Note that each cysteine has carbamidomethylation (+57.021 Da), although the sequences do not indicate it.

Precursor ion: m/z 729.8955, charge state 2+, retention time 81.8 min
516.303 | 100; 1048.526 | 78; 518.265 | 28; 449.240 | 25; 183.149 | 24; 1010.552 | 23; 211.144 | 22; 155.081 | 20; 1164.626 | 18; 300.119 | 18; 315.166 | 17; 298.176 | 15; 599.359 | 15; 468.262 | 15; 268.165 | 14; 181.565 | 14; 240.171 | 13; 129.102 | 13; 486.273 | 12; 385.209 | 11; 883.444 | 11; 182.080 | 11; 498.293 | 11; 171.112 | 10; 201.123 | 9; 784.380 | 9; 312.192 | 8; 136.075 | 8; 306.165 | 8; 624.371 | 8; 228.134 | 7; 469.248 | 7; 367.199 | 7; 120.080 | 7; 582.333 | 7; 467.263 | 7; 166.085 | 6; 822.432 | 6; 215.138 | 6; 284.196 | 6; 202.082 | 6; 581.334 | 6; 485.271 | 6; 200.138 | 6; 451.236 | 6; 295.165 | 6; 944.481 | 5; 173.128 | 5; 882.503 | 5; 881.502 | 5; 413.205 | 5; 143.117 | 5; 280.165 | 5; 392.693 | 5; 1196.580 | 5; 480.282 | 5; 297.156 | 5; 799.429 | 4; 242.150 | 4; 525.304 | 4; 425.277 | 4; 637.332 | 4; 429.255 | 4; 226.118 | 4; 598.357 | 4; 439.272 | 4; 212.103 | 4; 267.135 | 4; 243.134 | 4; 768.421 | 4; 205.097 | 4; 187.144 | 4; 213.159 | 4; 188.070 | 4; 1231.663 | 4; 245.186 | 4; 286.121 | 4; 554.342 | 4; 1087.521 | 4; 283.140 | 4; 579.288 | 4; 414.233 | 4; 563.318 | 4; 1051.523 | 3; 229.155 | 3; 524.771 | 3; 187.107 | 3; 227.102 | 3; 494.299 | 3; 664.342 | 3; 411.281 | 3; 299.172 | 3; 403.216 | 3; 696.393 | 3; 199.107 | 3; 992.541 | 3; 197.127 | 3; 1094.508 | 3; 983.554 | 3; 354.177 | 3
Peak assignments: 182.080 -> y1+, 295.165 -> y2+, 449.240 -> y4+, 200.138 -> b2+, 315.166 -> b3+, 525.304 -> b5+, 624.371 -> b6+, 768.421 -> b8+, 881.502 -> b9+, 1010.552 -> b10+, 1164.626 -> b12+, 297.156 -> b3-H2O+, 992.541 -> b10-H2O+, 136.075 -> Y immonium, 882.503 -> b9+ iso1
Proposed peptides:
  KADPIVGSLEPGIY [99%]
Modifications: none | Theoretical neutral mass: 1457.7766 Da | Intensity explained: 16% | Organism: Homo sapiens | Observed mass: 1457.776 Da

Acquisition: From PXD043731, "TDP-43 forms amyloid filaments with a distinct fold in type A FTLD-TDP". The sample comes from Homo sapiens. Sarkosyl-insoluble, pronase-treated TDP-43 filaments dissolved in HFIP, reduced, alkylated, chymotrypsin-digested, STAGE-tip fractionated; nanoLC C18 (HSS T3) on Orbitrap Eclipse, DDA HCD MS2. Cleavage enzyme: chymotrypsin. For these measurements the instrument was Orbitrap Eclipse and fragmentation was done by HCD.